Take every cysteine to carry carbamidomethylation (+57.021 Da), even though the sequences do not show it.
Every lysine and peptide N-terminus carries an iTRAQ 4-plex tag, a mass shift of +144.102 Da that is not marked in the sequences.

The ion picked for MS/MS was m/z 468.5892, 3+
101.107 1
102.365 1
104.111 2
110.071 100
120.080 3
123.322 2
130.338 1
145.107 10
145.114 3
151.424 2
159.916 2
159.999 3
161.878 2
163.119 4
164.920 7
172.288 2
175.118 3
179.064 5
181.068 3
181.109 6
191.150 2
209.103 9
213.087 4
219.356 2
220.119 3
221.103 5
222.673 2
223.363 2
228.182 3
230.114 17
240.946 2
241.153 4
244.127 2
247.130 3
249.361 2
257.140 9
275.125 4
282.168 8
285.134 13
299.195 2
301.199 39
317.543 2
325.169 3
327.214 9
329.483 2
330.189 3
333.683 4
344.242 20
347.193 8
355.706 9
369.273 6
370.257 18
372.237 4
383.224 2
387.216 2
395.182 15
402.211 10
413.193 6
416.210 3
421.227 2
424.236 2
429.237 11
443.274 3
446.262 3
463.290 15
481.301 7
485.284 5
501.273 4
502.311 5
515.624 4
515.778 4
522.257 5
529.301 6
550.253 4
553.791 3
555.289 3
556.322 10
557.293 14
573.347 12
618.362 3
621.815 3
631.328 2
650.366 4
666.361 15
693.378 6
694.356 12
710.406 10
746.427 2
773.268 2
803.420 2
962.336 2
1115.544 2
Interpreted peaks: 230.114 y_2, 502.311 y_3, 573.347 y_4, 710.406 y_5, 355.706 y_5++, 424.236 y_6++, 282.168 b_1, 429.237 b_2, 557.293 b_3, 694.356 b_4, 416.210 b_5++, 213.087 y_2-NH3, 485.284 y_3-NH3, 556.322 y_4-NH3, 693.378 y_5-NH3, 347.193 y_5-NH3++, 529.301 a_3, 666.361 a_4, 413.193 int FQH, 481.301 int HAK, 550.253 int FQHH, 618.362 int HHAK, 110.071 Imm-H, 120.080 Imm-F
Peptide: HFQHHAKPN (99%)
Modifications: only the fixed ones; Monoisotopic mass: 1402.7462 Da; Matched intensity: 46%; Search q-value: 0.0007; Precursor neutral mass: 1402.746 Da; Termini: one end was not made by the enzyme; Stretches of unproven order: P8-N9

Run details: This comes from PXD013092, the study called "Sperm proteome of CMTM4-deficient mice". Species: Mus musculus. Protein digestion was performed with trypsin. Which instrument? Q Exactive.